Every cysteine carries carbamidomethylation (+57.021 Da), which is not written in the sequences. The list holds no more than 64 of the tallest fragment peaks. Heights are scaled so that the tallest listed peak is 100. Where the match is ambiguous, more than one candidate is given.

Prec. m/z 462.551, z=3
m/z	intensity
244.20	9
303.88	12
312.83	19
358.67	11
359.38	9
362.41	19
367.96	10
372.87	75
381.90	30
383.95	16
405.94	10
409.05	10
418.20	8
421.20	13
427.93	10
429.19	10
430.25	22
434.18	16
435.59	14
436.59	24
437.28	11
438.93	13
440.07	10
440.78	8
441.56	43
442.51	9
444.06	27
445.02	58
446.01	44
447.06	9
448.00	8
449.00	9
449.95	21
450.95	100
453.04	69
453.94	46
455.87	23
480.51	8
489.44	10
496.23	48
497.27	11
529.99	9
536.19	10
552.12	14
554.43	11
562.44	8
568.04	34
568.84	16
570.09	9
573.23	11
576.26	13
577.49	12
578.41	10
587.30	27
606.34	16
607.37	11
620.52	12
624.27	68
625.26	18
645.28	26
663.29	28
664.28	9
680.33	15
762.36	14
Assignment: KFNDASVQSDM[Oxidation]K, 99%
Share of listed intensity explained: 30%
Backbone bonds with an ion: 6 of 11
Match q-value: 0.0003
Neutral mass: 1384.631 Da
Order not shown by the fragments: K1-D4, D10-K12
Peak labels: 372.87 [b7-H2O^2+] | 381.90 [b7^2+] | 405.94 [y7^2+] | 409.05 [y3] | 441.56 [y8^2+] | 489.44 [b9^2+] | 496.23 [y4] | 497.27 [y4 isotope] | 576.26 [b5] | 620.52 [b11^2+ or y11-H2O^2+] | 624.27 [y5] | 625.26 [y5 isotope] | 663.29 [b6] | 664.28 [b6 isotope] | 762.36 [b7]

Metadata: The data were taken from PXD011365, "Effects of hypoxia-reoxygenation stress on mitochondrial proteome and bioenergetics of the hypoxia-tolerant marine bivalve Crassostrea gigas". Sample from Magallana gigas. The digesting enzyme was trypsin. Which fragmentation method? CID. Fragment tolerance: 0.5 m/z.